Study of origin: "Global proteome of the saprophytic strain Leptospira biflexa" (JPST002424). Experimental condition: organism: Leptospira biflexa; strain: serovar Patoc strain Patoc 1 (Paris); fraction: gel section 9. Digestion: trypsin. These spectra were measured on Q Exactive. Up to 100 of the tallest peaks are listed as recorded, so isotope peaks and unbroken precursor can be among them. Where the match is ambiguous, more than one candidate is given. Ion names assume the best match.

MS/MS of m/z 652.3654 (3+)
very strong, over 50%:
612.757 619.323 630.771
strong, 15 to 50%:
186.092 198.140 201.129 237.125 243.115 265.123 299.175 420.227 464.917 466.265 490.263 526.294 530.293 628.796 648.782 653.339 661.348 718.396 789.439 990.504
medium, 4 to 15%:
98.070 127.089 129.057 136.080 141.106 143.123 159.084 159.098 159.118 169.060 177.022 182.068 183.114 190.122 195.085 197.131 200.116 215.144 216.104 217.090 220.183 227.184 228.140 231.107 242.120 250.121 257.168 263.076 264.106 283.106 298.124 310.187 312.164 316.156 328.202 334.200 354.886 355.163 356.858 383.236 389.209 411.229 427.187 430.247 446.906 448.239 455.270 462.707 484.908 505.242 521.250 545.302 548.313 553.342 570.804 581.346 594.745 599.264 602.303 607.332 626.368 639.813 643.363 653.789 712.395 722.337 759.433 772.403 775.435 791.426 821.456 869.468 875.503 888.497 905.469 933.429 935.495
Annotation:
420.227 → y4
619.323 → y6 +QA
718.396 → y7 +V
789.439 → y8 +A
888.497 → y9 +V
186.092 → b2 +GQ
243.115 → b3 +G
455.270 → b5 +IV
316.156 → y3-NH3
237.125 → y5-H2O 2+
602.303 → y6-NH3
772.403 → y8-NH3
791.426 → y16-H2O 2+
169.060 → b2-NH3
299.175 → int(QGI)
383.236 → int(PSVV)
553.342 → int(PSVVAV)
Best match: GQGIVLSEPSVVAVQASTGR
Probability: 0.90
Other contenders: none
Mods: none; Calculated mass: 1954.0484 Da; Precursor error: +13.3 ppm; Explained intensity: 24%; Backbone bonds with an ion: 8 of 19; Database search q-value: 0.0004; Order not shown by the fragments: G1-Q2, I4-V5, L6-V11, Q15-A16, S17-R20